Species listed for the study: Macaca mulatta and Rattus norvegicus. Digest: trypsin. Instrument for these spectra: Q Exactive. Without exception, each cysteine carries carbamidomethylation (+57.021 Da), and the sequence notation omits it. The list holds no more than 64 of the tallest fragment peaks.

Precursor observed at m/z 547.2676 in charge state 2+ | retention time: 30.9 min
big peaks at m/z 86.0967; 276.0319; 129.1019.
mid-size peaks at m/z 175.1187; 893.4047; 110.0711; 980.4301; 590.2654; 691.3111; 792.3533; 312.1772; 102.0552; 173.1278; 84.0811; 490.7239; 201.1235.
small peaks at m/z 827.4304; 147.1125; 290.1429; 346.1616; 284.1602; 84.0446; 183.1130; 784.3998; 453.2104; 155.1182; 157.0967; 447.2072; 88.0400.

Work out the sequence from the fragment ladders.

The uncharged mass of the precursor at m/z 547.2676 (2+) is 1092.521 Da.

y series from the C-terminal end, starting value H2O + H+ (19.018):
y1 175.1187: +156.1009 = R
y2 290.1429: +115.0242 = a gap consistent with D
y3 453.2104: +163.0675 = Y
y4 590.2654: +137.0550 = H
y5 691.3111: +101.0457 = T
y6 792.3533: +101.0422 = T
y7 893.4047: +101.0514 = T
y8 980.4301: +87.0254 = S
End of the y ladder to MH+: 113.10 = L/I

What the steps support is LSTTTHY{115.0242}R; they leave the rest open. L is written for L/I.

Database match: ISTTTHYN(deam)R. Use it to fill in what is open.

115.0242 = N(deam) (calculated 115.027)
The whole peptide comes to 1092.520 Da, against 1092.521 measured.

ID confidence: confident
Marked peaks:
86.0967,L/I immonium
110.0711,H immonium
173.1278,a2
175.1187,y1
183.1130,b2-H2O
201.1235,b2
284.1602,b3-H2O
290.1429,y2
346.1616,y5++
447.2072,y7++
453.2104,y3
490.7239,y8++
590.2654,y4
691.3111,y5
792.3533,y6
893.4047,y7
980.4301,y8